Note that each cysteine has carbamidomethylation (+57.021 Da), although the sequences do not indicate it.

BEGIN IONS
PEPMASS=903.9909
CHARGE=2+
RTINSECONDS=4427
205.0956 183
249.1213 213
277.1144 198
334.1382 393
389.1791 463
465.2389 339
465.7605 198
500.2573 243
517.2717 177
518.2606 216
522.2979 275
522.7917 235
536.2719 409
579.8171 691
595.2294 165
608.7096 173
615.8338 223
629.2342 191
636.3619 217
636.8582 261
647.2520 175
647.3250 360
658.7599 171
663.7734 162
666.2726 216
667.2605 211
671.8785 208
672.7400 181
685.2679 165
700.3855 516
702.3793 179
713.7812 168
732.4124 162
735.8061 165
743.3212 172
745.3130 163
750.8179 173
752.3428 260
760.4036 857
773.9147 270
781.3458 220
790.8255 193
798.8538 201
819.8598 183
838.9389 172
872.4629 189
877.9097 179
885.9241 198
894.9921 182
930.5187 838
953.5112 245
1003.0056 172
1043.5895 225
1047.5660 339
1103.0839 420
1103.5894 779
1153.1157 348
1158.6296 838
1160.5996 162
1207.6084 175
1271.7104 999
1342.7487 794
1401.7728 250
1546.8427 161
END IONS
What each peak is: 465.2389 y4 | 536.2719 y5 +A | 1047.5660 y10 | 500.2573 b5 | 647.3250 b6 +F | 760.4036 b7 +I | 930.5187 b9 +GI | 465.7605 b9^2 | 1043.5895 b10 +L | 522.2979 b10^2 | 1158.6296 b11 +D | 579.8171 b11^2 | 1271.7104 b12 +I | 636.3619 b12^2 | 1342.7487 b13 +A | 671.8785 b13^2 | 700.3855 b14^2 +G | 1546.8427 b15 +F | 773.9147 b15^2 | 518.2606 y5-H2O | 732.4124 a7 | 894.9921 parent-H2O^2 | 205.0956 int(GF) | 334.1382 int(GFE) | 636.8582 b12^2 M+1
Candidate sequences:
1) RQGASFIGILDIAGFEI [50%]
2) RQGASFLGILDIAGFEI [50%]
These differ only by I and L, which have the same mass.

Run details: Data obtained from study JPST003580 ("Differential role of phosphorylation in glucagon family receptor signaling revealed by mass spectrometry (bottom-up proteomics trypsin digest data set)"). Sampled organism(s): Homo sapiens. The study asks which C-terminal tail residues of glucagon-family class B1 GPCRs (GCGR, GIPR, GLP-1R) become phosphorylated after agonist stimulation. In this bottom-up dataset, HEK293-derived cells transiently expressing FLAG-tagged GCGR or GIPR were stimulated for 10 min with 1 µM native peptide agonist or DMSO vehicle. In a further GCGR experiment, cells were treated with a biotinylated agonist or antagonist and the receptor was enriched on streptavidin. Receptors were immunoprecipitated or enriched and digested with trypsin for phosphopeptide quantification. Conditions of this sample: strain: FreeStyle 293-F; material: cells; treatment: glucagon (1-29); dose: 1 µM; time: 10 min. Proteins were subjected to digestion with trypsin.